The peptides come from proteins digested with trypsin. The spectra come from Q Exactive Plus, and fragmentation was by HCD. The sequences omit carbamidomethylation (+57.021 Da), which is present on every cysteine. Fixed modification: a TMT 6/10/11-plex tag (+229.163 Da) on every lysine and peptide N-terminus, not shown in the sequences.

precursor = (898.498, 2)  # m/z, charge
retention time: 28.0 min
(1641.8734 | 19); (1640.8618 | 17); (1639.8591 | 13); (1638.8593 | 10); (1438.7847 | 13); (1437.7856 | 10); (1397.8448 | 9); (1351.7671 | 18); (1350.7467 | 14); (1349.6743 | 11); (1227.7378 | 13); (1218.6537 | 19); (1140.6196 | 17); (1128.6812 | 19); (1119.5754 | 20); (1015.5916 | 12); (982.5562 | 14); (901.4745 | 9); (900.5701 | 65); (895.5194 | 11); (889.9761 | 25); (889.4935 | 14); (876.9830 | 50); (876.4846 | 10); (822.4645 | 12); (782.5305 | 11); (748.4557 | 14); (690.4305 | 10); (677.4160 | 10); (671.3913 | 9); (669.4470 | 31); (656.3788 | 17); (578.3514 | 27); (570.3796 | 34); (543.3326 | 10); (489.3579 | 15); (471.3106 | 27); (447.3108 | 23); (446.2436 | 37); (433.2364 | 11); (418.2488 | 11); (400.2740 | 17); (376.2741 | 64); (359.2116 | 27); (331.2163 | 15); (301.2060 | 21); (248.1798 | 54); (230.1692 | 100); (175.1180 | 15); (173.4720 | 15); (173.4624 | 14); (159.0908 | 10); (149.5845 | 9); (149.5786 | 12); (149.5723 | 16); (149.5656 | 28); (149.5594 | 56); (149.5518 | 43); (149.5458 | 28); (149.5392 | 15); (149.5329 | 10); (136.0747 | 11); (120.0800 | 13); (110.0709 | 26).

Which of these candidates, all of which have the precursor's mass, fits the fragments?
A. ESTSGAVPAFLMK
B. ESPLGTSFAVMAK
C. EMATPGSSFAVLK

(B)
Number of matched b and y ions: 5 for A, 17 for B and 4 for C.

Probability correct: 0.90
Peaks accounted for:
y1 +K: 376.2741
y2 +A: 447.3108
y3 +M: 578.3514
y4 +V: 677.4160
y5 +A: 748.4557
y6 +F: 895.5194
y7 +S: 982.5562
y9 +GT: 1140.6196
y11 +PL: 1350.7467
y12 +S: 1437.7856
b1 +E: 359.2116
b2 +S: 446.2436
b4 +PL: 656.3788
b7 +GTS: 901.4745
b9 +FA: 1119.5754
b10 +V: 1218.6537
b11 +M: 1349.6743
a1: 331.2163
a2: 418.2488
precursor-H2O^2: 889.4935
precursor-NH3^2: 889.9761
Imm-F: 120.0800
cleaved tag: 230.1692
y12+i: 1438.7847